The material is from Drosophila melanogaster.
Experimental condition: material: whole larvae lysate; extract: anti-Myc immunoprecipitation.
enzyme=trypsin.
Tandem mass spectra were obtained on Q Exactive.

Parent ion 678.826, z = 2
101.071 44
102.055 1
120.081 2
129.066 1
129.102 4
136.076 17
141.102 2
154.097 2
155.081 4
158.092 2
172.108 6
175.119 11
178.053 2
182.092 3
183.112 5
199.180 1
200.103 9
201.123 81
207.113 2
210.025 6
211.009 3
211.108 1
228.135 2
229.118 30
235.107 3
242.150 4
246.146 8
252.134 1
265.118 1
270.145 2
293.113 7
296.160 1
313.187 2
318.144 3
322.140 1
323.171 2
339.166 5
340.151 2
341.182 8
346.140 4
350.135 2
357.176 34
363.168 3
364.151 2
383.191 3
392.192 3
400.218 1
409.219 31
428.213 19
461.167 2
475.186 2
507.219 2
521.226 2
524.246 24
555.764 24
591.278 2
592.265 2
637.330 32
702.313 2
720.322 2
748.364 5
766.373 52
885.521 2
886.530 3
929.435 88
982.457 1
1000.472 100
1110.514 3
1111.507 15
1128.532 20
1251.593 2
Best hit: DLQAYEIDYAR (99%)
Modified residues: none; Elemental formula: C60H89N15O21; Calculated monoisotopic mass: 1355.6357 Da; Share of listed intensity explained: 88%; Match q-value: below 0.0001; Precursor neutral mass: 1355.637 Da; Order taken from the database: D1-L2, Y9-A10
Assignments: imm(Q) (101.07) | imm(E) (102.06) | imm(Y) (136.08) | y1-NH3 (158.09) | int. QA-CO (172.11) | y1 (175.12) | int. QA (200.10) | a2 (201.12) | int. AY-CO (207.11) | b2-H2O (211.11) | b2 (229.12) | int. AY (235.11) | int. LQ (242.15) | int. YE-CO (265.12) | int. YE (293.11) | int. LQA (313.19) | b3-H2O (339.17) | b3-NH3 (340.15) | int. AYE-H2O (346.14) | int. DYA (350.14) | b3 (357.18) | int. QAY (363.17) | int. AYE (364.15) | y3-NH3 (392.19) | a4 (400.22) | y3 (409.22) | b4 (428.21) | y4-NH3 (507.22) | int. YEID (521.23) | y4 (524.25) | y9-H2O++ (555.76) | b5 (591.28) | y5 (637.33) | b6-H2O (702.31) | b6 (720.32) | y6-H2O (748.36) | y6 (766.37) | y7 (929.44) | y8-H2O (982.46) | y8 (1000.47) | y9-H2O (1110.51) | y9 (1128.53)